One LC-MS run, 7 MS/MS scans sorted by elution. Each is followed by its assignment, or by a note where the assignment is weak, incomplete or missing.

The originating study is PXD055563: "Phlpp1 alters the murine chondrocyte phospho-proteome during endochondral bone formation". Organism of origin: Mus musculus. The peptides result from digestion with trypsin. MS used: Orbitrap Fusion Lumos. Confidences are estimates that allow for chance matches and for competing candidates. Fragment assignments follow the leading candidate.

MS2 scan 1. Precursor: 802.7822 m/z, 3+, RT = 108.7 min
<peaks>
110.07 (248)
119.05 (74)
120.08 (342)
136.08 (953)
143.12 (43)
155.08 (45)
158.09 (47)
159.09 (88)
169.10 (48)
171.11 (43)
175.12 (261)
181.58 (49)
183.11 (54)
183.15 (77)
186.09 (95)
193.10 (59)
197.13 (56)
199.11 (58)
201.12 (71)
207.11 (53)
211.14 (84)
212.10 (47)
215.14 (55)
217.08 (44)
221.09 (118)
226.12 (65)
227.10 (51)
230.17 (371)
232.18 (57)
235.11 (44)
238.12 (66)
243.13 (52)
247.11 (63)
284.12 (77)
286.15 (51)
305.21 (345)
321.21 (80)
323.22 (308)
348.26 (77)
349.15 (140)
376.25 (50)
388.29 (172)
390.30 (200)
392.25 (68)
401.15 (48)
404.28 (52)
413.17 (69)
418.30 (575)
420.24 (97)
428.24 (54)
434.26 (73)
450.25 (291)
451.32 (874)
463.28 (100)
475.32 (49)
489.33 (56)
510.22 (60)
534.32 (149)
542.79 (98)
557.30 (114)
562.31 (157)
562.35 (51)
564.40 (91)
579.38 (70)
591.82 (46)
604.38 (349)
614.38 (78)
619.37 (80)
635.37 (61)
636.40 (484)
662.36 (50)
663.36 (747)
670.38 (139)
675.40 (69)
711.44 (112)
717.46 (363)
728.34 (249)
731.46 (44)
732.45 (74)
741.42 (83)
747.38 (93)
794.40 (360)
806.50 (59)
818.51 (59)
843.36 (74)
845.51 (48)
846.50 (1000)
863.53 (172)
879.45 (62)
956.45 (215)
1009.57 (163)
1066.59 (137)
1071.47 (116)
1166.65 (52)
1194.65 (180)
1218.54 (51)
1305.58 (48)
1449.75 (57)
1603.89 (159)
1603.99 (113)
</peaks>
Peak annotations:
451.32	y1 +K[+304.2071]
579.38	y2 +Q
636.40	y3 +G
806.50	y5 +GI
863.53	y6 +G
418.30	b1 +[+304.2071]-I
604.38	b2 +W
717.46	b3 +L
846.50	b4 +E
1009.57	b5 +Y
1066.59	b6 +G
1194.65	b7 +Q
562.35	y2-NH3
619.37	y3-NH3
662.36	y10-NH3(2+)
390.30	a1
818.51	a4
1166.65	a7
349.15	internal-YGQ
136.08	immonium Y
159.09	immonium W
305.21	tag ion
Possible peptides:
- [+304.2071]-IWLEYGQYSVGGIGQK[+304.2071]	99%
Error: +0.3 ppm; Bond coverage: 12 of 15; Species: Mus musculus; Peptide ends: one end was not made by the enzyme

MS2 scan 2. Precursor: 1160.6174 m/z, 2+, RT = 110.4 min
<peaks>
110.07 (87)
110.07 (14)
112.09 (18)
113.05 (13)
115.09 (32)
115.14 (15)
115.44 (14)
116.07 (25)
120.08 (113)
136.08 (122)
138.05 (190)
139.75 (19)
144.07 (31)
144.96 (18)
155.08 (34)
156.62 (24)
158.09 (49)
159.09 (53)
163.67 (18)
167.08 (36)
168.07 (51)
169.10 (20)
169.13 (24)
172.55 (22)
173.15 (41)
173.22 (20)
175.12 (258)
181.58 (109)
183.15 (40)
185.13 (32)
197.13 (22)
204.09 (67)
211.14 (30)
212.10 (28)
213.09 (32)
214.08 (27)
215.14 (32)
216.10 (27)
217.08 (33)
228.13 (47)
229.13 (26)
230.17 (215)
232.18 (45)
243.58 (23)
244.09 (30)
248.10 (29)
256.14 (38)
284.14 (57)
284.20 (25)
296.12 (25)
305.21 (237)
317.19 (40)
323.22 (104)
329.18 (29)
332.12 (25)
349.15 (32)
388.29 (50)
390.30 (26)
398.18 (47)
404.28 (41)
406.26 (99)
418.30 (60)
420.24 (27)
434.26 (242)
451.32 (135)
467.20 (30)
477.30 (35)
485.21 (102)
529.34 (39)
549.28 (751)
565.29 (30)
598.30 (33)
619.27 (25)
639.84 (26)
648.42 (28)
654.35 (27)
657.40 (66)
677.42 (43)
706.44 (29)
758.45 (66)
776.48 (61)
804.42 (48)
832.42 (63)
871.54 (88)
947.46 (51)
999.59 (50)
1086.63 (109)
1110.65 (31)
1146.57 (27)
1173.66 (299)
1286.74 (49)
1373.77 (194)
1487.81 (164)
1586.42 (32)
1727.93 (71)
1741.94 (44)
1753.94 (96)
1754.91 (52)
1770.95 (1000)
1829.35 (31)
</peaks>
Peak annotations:
175.12	y1 +R
317.19	y3 +AA
529.34	y5 +VL
657.40	y7 +GA
758.45	y8 +T
871.54	y9 +L
999.59	y11 +GA
1086.63	y12 +S
1173.66	y13 +S
1286.74	y14 +I
1373.77	y15 +S
1487.81	y16 +N
1770.95	y18 +PW
434.26	b1 +[+304.2071]-E
549.28	b2 +D
832.42	b4 +PW
1146.57	b7 +NSI
158.09	y1-NH3
229.13	y2-NH3
1753.94	y18-NH3
406.26	a1
804.42	a4
185.13	internal-AL
197.13	internal-LT-H2O
213.09	internal-DP
215.14	internal-LT
216.10	internal-SGA
228.13	internal-GAV
256.14	internal-PW-CO
284.14	internal-PW
284.20	internal-AVL
329.18	internal-SGAL
398.18	internal-PWN
485.21	internal-PWNS
598.30	internal-PWNSI
112.09	immonium R-NH3
159.09	immonium W
305.21	tag ion
Possible peptides:
- [+304.2071]-EDPWNSISSGALTGAVLAAR at M+1	99%
Bond coverage: 14 of 19; Species: Mus musculus

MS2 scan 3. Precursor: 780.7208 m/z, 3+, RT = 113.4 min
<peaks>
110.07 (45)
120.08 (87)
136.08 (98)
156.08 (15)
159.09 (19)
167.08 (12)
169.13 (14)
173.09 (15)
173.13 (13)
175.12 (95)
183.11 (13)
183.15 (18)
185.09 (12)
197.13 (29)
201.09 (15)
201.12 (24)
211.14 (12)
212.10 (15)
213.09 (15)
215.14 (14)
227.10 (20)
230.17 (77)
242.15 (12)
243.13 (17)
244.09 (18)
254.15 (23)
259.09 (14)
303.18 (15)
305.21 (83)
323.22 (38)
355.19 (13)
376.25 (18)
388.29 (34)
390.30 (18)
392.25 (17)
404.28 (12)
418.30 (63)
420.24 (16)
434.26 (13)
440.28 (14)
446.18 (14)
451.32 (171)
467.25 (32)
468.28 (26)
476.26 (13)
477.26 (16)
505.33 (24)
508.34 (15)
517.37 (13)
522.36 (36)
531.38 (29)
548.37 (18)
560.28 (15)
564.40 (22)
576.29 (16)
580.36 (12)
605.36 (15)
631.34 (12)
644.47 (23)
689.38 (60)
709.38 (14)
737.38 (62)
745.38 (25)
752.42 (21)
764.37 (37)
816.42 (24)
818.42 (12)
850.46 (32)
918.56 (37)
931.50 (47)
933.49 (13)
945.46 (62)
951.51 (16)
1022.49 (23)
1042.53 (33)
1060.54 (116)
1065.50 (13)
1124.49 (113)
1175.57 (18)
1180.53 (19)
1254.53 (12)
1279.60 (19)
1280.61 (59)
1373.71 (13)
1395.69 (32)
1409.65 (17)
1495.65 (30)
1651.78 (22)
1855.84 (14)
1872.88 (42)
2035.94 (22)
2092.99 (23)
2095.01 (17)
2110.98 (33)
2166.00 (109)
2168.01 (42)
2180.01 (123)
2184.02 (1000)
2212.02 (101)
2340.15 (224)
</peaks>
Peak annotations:
175.12	y1 +R
303.18	y2 +Q
576.29	y4 +LC[+57.0215]
689.38	y5 +L
818.42	y6 +E
931.50	y7 +I
1060.54	y8 +E
1395.69	y11 +VVD[+21.9819]
1872.88	y16
468.28	b1 +[+304.2071]-Y
631.34	b2 +Y
745.38	b4 +GG
816.42	b5 +A
945.46	b6 +E
1280.61	b9 +VVD[+21.9819]
1409.65	b10 +E
1651.78	b12 +IE
446.18	y3-NH3
1042.53	y8-H2O
1180.53	y9-NH3
1279.60	y10-NH3
1855.84	y16-NH3
440.28	a1
2340.15	p
136.08	immonium Y
305.21	tag ion
Possible peptides:
- [+304.2071]-YYGGAEVVDEIELLC[+57.0215]QR with a sodium ion in place of a proton (+21.982 Da) (unlocalised)	90%
Species: Mus musculus

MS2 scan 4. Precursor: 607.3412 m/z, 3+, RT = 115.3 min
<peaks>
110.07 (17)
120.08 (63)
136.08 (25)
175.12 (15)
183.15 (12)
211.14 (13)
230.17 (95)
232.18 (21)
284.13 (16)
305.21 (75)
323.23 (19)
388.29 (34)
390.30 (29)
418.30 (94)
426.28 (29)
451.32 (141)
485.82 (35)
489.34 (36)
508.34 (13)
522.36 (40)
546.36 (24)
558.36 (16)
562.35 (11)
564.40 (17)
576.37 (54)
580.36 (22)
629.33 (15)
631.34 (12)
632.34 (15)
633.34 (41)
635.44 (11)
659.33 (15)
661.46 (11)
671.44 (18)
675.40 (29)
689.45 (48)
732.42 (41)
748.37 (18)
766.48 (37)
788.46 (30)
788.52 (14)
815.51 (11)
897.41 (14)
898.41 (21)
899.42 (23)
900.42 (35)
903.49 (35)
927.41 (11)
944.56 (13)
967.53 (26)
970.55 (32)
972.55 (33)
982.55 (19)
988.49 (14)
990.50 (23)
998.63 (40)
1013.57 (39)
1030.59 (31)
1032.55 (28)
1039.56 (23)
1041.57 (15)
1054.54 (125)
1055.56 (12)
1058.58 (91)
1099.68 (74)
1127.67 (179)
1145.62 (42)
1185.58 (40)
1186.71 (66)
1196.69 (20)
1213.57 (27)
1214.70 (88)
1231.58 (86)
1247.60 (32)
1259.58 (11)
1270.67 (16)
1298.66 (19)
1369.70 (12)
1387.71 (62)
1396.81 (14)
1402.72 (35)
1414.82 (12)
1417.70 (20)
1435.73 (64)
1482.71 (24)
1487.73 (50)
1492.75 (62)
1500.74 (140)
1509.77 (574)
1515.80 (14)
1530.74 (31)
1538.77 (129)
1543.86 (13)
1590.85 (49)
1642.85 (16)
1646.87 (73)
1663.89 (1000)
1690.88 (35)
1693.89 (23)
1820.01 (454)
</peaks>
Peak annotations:
451.32	y1 +K[+304.2071]
522.36	y2 +A
635.44	y3 +L
766.48	y4 +M
903.49	y5 +D[+21.9819]
1145.62	y7 +LE
1402.72	y9 +QE
418.30	b1 +[+304.2071]-I
546.36	b2 +Q
675.40	b3 +E
1054.54	b6 +LED[+21.9819]
1185.58	b7 +M
1298.66	b8 +L
1369.70	b9 +A
390.30	a1
1270.67	a8
1820.01	p
305.21	tag ion
Possible peptides:
- [+304.2071]-IQELEDMLAK[+304.2071] with a sodium ion in place of a proton (+21.982 Da) (unlocalised)	40%

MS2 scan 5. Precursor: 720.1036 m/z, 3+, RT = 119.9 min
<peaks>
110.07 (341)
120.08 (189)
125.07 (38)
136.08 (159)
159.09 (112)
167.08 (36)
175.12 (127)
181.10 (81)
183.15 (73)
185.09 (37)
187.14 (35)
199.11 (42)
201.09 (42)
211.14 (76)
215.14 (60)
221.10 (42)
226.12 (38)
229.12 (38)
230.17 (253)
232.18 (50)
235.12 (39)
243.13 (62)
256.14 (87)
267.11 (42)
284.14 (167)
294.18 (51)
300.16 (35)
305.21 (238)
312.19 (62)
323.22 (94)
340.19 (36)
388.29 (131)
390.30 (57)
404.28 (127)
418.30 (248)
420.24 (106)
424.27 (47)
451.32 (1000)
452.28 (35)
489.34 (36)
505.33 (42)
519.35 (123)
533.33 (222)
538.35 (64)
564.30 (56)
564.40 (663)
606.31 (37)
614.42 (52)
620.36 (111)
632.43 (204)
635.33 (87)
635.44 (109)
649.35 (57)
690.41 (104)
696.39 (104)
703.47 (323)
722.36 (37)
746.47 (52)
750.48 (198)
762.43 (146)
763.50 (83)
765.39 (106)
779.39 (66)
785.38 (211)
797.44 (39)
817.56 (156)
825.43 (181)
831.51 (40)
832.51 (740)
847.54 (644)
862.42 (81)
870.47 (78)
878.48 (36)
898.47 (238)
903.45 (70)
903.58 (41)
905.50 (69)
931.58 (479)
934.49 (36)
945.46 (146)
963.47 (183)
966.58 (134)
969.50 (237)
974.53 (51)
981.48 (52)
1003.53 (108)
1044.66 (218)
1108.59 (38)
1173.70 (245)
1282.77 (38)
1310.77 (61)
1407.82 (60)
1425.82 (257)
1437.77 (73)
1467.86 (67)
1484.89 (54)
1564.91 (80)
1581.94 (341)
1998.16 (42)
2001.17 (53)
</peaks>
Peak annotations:
451.32	y1 +K[+304.2071]
564.40	y2 +I
750.48	y3 +W
847.54	y4 +P
424.27	y4(2+)
418.30	b1 +[+304.2071]-L
519.35	b2 +T
632.43	b3 +L
703.47	b4 +A
832.51	b5 +E
931.58	b6 +V
1044.66	b7 +L
1173.70	b8 +E
1310.77	b9 +H
1407.82	b10 +P
614.42	b3-H2O
390.30	a1
903.58	a6
1282.77	a9
187.14	internal-TL-CO
201.09	internal-AE
215.14	internal-TL
229.12	internal-EV
235.12	internal-HP
243.13	internal-LE
256.14	internal-PW-CO
267.11	internal-EH
284.14	internal-PW
300.16	internal-AEV
110.07	immonium H
159.09	immonium W
305.21	tag ion
Possible peptides:
- [+304.2071]-LTLAEVLEHPWIK[+304.2071] at M+1	99%
Bond coverage: 12 of 12; Species: Mus musculus

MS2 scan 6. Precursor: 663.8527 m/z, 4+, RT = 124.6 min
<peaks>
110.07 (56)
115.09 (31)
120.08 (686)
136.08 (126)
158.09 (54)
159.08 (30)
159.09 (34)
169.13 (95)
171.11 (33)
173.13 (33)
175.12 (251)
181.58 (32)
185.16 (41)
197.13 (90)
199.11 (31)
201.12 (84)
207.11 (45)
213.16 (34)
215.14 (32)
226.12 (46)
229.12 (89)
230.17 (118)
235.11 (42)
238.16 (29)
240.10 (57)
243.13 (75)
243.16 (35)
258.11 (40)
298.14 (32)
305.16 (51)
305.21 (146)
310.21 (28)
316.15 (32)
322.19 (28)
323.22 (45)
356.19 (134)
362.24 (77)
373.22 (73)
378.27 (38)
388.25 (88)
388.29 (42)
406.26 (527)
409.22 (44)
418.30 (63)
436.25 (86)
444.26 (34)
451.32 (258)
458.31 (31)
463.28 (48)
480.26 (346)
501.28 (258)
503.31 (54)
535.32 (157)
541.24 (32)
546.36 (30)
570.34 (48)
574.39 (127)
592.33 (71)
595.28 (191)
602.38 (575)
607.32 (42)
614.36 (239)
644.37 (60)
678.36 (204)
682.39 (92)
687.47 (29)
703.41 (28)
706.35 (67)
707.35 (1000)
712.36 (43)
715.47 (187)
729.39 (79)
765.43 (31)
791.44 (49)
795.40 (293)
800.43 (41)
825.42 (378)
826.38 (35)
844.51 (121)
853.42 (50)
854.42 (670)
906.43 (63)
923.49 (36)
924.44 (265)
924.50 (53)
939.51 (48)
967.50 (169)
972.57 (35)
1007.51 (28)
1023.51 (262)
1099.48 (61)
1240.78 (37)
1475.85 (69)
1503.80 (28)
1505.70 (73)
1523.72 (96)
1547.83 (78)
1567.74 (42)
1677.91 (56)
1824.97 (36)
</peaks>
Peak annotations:
175.12	y1 +R
373.22	y3 +PT
444.26	y4 +A
501.28	y5 +G
614.36	y6 +L
729.39	y7 +D
800.43	y8 +A
1567.74	y15
406.26	b1 +[+304.2071]-T
503.31	b2 +P
602.38	b3 +V
715.47	b4 +L
844.51	b5 +E
972.57	b6 +Q
1547.83	b11
158.09	y1-NH3
356.19	y3-NH3
712.36	y7-NH3
378.27	a1
574.39	a3
687.47	a4
226.12	internal-GAP
310.21	internal-PVL
120.08	immonium F
305.21	tag ion
Possible peptides:
- [+304.2071]-TPVLEQLPVLDASFADLGAPTR and a calcium ion in place of two protons (+37.947 Da), position not fixed by the fragments	90%
Species: Mus musculus

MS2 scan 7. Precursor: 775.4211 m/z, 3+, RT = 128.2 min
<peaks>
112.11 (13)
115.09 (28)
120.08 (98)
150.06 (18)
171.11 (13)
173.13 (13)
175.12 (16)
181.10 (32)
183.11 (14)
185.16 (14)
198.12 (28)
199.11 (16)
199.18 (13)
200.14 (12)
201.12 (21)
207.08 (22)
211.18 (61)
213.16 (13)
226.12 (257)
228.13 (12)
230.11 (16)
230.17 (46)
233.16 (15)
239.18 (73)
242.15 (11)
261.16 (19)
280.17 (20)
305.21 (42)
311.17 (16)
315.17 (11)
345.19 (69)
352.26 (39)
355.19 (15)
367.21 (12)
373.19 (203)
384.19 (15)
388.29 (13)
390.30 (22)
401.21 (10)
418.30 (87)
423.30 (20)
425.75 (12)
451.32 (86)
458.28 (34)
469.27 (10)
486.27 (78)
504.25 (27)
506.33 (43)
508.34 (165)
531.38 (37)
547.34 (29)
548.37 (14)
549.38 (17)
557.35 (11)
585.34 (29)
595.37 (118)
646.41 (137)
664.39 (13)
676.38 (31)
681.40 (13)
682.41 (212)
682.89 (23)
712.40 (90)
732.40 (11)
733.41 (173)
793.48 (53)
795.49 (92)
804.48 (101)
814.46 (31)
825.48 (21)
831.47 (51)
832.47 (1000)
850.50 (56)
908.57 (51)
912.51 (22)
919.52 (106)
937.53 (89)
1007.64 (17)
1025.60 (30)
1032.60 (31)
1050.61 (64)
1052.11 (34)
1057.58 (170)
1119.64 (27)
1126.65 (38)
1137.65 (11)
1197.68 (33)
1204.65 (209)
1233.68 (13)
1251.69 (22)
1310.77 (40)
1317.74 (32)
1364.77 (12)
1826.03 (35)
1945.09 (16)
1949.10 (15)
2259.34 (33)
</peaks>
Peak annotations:
150.06	y1 +M
207.08	y2 +G
504.25	y5 +PTV
418.30	b1 +[+304.2071]-L
531.38	b2 +L
646.41	b3 +D
793.48	b4 +F
850.50	b5 +G
937.53	b6 +S
1050.61	b7 +L
1137.65	b8 +S
1251.69	b9 +N
1364.77	b10 +L
919.52	b6-H2O
1032.60	b7-H2O
1119.64	b8-H2O
1233.68	b9-H2O
390.30	a1
315.17	internal-LSN
120.08	immonium F
305.21	tag ion
Possible peptides:
- [+304.2071]-LLDFGSLSNLQVTQPTVGM	99%
Error: -0.2 ppm; Bond coverage: 13 of 18; Species: Mus musculus; Peptide ends: one end was not made by the enzyme